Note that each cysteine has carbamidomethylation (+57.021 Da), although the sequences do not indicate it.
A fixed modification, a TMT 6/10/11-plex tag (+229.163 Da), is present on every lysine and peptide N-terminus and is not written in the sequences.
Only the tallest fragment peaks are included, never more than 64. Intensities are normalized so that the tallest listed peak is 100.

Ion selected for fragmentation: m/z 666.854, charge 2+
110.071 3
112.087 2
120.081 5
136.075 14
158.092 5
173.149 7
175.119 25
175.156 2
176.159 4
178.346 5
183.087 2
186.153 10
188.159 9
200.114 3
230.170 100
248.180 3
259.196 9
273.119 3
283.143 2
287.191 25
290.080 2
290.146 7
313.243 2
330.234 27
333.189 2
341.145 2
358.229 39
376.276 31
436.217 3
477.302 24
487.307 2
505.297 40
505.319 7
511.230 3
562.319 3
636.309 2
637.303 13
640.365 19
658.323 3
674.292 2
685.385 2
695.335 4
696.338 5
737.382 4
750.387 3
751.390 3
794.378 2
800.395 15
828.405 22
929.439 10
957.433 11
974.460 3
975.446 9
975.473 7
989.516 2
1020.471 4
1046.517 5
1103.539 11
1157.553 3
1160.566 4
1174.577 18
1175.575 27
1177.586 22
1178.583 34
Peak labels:
376.28	y1+
505.32	y2+
975.47	y5+
1046.52	y6+
287.19	b1+
358.23	b2+
505.30	b3+
957.43	b6+
487.31	y2-H2O+
259.20	a1+
330.23	a2+
477.30	a3+
929.44	a6+
120.08	F immonium
136.08	Y immonium
230.17	tag ion
Interpretation: GAFYCEK
P(correct): 95%
Explained intensity: 51%; From protein: Acid sphingomyelinase-like phosphodiesterase 3b (SMPDL3B, Q92485); Position in protein: 173-179; Organism: Homo sapiens; Measured neutral mass: 1331.693 Da; Order not fixed by the main ion series: Y4-C5

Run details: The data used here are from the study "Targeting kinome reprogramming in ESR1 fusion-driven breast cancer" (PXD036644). The study's record names Homo sapiens and Mus musculus. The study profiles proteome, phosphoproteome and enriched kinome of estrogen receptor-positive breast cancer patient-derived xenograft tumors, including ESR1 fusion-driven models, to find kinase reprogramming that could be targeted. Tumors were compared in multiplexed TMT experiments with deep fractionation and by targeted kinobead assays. Experimental condition: material: patient-derived xenograft tumor; clinical group: ER-positive breast cancer; fraction: 05. enzyme=trypsin. Tandem mass spectra were obtained on LTQ Orbitrap by means of HCD fragmentation.